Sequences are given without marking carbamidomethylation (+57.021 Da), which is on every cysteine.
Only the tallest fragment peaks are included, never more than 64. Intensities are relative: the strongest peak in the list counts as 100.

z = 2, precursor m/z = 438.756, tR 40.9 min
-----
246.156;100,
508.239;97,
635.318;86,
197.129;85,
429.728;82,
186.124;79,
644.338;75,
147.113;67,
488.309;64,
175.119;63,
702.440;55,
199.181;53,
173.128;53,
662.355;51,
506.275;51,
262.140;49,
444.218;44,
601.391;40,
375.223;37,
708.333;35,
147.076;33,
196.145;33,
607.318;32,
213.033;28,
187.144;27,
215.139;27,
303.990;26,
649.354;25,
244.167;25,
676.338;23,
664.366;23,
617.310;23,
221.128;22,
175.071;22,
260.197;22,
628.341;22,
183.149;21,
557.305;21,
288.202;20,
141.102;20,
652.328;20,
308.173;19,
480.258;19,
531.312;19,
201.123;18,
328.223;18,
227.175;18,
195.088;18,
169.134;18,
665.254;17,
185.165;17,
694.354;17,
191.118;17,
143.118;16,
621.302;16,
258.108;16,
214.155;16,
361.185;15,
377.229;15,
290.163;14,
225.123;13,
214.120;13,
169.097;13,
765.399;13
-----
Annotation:
147.113	y1
488.309	y4
702.440	y6
262.140	y2
601.391	y5
375.223	y3
147.076	a2
175.071	b2
258.108	b3-H2O
Candidate sequences:
1) SSTLLIDK [0.99]
Modified residues: none | Matched intensity: 18% | Backbone bonds with an ion: 6 of 7 | Protein: Synaptopodin (SYNPO, E1BA93) | Location: 395-402 | Organism: Bos taurus
Probably mixed in: HGLEAVSIM(+15.99)DAR/3 at m/z 438.89, with y1 175.119, b2 195.088, y2 246.156, b3 308.173, y3 361.185, b6 607.318, y5 621.302, b7 694.354, y6 708.333

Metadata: Organism(s): Bos taurus. Experimental condition: material: testes parenchyma. Proteins were digested with trypsin. Acquisition details: instrument Q Exactive, fragmentation HCD.